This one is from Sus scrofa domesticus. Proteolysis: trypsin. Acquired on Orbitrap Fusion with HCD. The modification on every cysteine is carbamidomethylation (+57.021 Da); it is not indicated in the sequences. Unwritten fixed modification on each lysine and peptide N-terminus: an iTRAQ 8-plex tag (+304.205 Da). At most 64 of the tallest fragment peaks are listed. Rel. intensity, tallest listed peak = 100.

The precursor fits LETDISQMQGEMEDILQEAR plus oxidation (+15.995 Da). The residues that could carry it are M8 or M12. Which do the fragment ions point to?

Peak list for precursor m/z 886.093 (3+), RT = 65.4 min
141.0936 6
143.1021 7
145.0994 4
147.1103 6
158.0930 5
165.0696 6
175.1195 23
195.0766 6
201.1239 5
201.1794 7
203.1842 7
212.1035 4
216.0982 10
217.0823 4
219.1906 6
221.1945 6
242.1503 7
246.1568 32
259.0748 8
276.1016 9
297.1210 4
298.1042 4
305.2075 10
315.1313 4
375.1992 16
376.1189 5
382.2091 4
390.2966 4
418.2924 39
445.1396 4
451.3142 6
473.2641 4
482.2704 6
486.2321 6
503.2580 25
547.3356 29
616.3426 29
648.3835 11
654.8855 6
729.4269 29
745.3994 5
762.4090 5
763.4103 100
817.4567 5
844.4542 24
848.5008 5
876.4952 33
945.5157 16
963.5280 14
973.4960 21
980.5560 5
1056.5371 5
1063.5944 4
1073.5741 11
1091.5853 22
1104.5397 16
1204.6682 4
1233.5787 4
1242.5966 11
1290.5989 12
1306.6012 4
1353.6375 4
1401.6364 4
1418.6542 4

The location is M8: LETDISQM(ox)QGEMEDILQEAR. The signal assigned to y9 at 1104.5397, y10 at 1233.5787 and y11 at 1290.5989 is compatible with M8 and not with M12.

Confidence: near certain, 99%
Marked peaks: 175.1195 is y1, 246.1568 is y2, 375.1992 is y3, 503.2580 is y4, 616.3426 is y5, 729.4269 is y6, 844.4542 is y7, 973.4960 is y8, 1104.5397 is y9, 1233.5787 is y10, 1290.5989 is y11, 1418.6542 is y12, 418.2924 is b1, 547.3356 is b2, 648.3835 is b3, 763.4103 is b4, 876.4952 is b5, 963.5280 is b6, 1091.5853 is b7, 158.0930 is y1-NH3, 486.2321 is y4-NH3, 1401.6364 is y12-NH3, 745.3994 is b4-H2O, 945.5157 is b6-H2O, 1073.5741 is b7-H2O, 390.2966 is a1, 848.5008 is a5, 1063.5944 is a7, 201.1239 is int IS, 216.0982 is int SQ, 217.0823 is int TD, 242.1503 is int LQ, 276.1016 is int QM(ox), 297.1210 is int QGE-H2O, 315.1313 is int QGE, 376.1189 is int MED